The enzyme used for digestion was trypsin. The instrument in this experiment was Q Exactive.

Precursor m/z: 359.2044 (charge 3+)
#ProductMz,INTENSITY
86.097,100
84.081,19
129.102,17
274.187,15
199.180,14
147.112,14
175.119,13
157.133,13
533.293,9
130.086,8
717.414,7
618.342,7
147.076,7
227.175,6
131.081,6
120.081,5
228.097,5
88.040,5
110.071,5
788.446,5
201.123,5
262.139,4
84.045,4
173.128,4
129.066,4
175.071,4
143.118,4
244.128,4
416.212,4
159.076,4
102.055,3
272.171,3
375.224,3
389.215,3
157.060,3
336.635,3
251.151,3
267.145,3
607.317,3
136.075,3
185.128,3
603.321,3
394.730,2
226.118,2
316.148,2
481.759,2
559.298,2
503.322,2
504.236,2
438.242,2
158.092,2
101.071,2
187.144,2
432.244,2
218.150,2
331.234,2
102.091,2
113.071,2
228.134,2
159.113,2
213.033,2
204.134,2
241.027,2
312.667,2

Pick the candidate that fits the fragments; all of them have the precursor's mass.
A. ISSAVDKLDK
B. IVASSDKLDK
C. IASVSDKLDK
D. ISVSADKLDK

A
Matched fragment ions of the b and y series: 11 for A, 6 for B, 7 for C and 8 for D.

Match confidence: 0.99
Fragment ions:
86.097	imm. L/I
84.081	imm. K-NH3
129.102	y1-H2O
147.112	y1
130.086	y1-NH3
717.414	y6
618.342	y5
147.076	int(SS-CO)
131.081	int(SA-CO)
88.040	imm. D
788.446	y7
201.123	b2
262.139	y2
173.128	a2
175.071	int(SS)
244.128	y2-H2O
159.076	int(SA)
375.224	y3
157.060	int(SS-H2O)
394.730	y7 2+
481.759	y9 2+
503.322	y4
438.242	y8 2+